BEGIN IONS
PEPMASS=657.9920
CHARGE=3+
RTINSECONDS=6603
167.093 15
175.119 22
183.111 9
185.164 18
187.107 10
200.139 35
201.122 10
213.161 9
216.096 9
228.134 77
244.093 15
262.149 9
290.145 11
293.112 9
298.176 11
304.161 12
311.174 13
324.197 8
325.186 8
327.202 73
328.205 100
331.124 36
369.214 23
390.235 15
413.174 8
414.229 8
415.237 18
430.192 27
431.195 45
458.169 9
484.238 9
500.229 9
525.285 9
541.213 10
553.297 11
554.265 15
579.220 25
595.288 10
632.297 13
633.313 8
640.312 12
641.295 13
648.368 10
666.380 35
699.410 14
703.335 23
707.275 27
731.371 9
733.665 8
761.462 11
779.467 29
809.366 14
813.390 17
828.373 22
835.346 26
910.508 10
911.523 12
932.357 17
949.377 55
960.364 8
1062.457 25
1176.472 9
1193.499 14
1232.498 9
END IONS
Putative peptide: PSLAPSLLMLNQQC[Carbamidomethyl]EDR [high]
Elemental formula: C82H138N24O28S2; Observed mass: 1970.954 Da; Peptide ends: one end was not made by the enzyme; Order not shown by the fragments: P1-L3, P5-S6, N11-Q12, C14-E15
Peak annotations: [(949.38, "y7"), (666.38, "b7"), (779.47, "b8"), (707.28, "y5"), (1062.46, "y8"), (579.22, "y4"), (369.21, "b4"), (175.12, "y1"), (932.36, "y7-NH3"), (1193.50, "y9"), (298.18, "b3"), (290.15, "y2"), (761.46, "b8-H2O"), (553.30, "b6"), (648.37, "b7-H2O"), (910.51, "b9"), (1176.47, "y9-NH3")]

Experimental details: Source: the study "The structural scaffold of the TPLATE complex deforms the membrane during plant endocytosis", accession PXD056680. organism=Arabidopsis thaliana. Digestion enzyme: trypsin.